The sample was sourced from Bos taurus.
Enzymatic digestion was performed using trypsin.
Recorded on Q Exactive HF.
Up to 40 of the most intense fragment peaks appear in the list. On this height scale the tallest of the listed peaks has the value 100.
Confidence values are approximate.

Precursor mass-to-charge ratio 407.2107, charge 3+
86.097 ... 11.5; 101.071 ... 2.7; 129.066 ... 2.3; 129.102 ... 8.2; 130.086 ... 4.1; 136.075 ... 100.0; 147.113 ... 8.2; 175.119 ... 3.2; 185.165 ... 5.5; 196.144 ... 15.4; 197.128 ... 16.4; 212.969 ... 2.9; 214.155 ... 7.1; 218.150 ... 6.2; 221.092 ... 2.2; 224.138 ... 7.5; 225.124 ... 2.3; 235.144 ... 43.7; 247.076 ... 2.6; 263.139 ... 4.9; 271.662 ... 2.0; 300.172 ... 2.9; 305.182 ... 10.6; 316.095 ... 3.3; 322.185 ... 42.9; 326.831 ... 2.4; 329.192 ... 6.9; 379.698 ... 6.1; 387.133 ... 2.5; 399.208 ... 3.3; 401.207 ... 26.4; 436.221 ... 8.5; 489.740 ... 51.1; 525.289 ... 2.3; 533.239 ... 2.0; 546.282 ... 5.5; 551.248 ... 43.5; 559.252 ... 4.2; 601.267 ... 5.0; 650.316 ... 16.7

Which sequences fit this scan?
1. QLYGDTGRPGR - 0.99

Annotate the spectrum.
86.097 = imm. L/I, 101.071 = a(1), 136.075 = imm. Y, 175.119 = y(1), 214.155 = a(2), 221.092 = internal-YG, 224.138 = b(2)-H2O, 225.124 = b(2)-NH3, 271.662 = y(5)++, 322.185 = y(6)++, 326.831 = y(9)+++, 329.192 = y(3), 379.698 = y(7)++, 399.208 = y(8)-H2O++, 401.207 = precursor-H2O+++, 489.740 = y(9)++, 525.289 = y(5)-NH3, 546.282 = y(10)++, 559.252 = b(5)-H2O